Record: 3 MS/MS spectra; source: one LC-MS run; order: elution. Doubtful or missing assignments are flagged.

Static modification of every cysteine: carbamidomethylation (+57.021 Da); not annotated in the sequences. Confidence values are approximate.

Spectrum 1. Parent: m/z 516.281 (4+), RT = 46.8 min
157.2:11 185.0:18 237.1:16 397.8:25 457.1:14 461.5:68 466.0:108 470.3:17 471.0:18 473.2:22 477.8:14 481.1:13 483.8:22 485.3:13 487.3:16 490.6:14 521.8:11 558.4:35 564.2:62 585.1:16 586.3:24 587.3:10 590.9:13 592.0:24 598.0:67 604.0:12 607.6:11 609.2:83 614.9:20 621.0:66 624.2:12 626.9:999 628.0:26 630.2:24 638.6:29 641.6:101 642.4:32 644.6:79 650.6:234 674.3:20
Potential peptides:
1. LAST(-h2o)QQSLAEKEAHLANLR	very low, 30%
2. LAS(-h2o)TQQSLAEKEAHLANLR	very low, 20%
3. LASTQQS(-h2o)LAEKEAHLANLR	very low, 20%
4. LASTQQSLAE(-h2o)KEAHLANLR	very low, 10%
Too few site-determining ions to place the modification firmly.
Peak labels for the leading candidate: 397.8 -> y7^2, 473.2 -> y4, 586.3 -> y5, 587.3 -> y5+i, 650.6 -> y18^3

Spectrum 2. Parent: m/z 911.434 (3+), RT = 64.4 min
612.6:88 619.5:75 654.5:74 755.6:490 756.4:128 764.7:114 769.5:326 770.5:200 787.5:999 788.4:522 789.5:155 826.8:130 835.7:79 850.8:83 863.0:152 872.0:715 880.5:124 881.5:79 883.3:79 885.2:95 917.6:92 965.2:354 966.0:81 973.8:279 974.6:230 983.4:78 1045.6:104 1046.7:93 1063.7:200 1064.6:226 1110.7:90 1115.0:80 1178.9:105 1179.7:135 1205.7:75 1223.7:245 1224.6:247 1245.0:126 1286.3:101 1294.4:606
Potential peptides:
1. AYHEQLSVAEIT(-h2o)NACFEPANQMVK	very low, 15%
2. AYHE(-h2o)QLSVAEITNACFEPANQMVK	very low, 5%
3. AYHEQLSVAE(-h2o)ITNACFEPANQMVK	very low, 5%
4. AYHEQLS(-h2o)VAEITNACFEPANQMVK	very low, 5%
Too few site-determining ions to place the modification firmly.
Peak labels for the leading candidate: 612.6 -> y10^2 or b11-H2O^2, 619.5 -> y5, 755.6 -> b14^2, 769.5 -> y7-H2O, 770.5 -> y7-H2O+i, 787.5 -> y7, 788.4 -> y7+i, 835.7 -> b15^2, 973.8 -> b17^2, 1045.6 -> y9-H2O, 1063.7 -> y9, 1110.7 -> b10-H2O, 1115.0 -> b20^2, 1178.9 -> b21^2, 1205.7 -> y10-H2O, 1223.7 -> y10, 1224.6 -> b11-NH3

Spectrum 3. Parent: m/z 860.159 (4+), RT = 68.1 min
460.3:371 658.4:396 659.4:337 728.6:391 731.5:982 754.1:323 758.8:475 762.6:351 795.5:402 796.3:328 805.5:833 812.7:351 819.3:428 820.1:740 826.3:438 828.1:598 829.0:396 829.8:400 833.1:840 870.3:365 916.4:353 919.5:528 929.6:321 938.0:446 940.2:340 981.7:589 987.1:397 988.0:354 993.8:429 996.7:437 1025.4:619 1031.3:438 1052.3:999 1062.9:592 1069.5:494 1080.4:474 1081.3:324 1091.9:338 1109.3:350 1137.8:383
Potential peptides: no confident match

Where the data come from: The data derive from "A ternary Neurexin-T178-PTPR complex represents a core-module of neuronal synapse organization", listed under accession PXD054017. Species in the dataset: Mus musculus and Rattus norvegicus. Protease: trypsin. Fragmentation was done with CID. Fragment masses are of low resolution, good to about 0.5 m/z.